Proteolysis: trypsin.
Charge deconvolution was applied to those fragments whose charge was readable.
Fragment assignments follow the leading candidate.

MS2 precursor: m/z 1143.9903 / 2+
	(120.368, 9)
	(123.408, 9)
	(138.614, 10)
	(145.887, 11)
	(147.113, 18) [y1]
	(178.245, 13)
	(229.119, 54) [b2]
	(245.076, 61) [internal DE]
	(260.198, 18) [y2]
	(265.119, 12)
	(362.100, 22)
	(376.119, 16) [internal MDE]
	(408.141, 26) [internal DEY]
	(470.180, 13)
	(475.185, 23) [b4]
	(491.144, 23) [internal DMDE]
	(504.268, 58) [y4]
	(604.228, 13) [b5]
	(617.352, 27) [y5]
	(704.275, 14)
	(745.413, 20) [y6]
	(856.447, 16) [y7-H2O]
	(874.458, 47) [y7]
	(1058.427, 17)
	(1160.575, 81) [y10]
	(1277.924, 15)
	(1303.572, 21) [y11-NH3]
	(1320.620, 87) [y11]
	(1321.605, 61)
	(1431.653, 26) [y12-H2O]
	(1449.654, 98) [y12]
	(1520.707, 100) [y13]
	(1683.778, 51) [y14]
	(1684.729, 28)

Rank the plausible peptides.
LDMDEYAEC(cam)GTQEQIDEIK (99%)

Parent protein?
Hypoxia up-regulated protein 1 (LOC113508064, A0A7E5X2D5, Trichoplusia ni), residues 686 to 704; number of other genes with the same peptide: 1.